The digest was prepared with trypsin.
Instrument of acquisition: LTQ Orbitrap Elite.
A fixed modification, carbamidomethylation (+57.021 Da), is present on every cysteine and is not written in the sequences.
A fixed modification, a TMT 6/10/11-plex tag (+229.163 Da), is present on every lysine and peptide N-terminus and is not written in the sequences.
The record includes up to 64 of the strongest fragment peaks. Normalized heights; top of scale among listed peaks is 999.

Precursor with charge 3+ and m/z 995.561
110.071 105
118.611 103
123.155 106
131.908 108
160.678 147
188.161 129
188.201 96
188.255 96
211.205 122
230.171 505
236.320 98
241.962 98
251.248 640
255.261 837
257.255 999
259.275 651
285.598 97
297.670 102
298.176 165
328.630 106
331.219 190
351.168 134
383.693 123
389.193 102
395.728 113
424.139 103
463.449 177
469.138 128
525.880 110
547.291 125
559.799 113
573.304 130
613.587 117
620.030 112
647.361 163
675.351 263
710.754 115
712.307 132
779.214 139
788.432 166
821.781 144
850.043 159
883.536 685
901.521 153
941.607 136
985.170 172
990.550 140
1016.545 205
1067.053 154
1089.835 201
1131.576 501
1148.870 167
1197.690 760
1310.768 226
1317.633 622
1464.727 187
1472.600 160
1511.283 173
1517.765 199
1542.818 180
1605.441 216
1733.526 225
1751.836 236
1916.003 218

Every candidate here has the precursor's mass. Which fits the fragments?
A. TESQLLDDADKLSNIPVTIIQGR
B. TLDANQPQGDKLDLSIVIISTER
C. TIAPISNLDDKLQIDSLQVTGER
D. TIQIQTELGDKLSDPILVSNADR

Select A (TESQLLDDADKLSNIPVTIIQGR).

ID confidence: 99%
Fragment matches: y11 1197.690, y8 883.536, b10 1317.633, tag ion 230.171, b8 1131.576, b4 675.351, y12 1310.768, b7 1016.545, b1 331.219, b5 788.432, PVT internal 298.176, b6 901.521, b3 547.291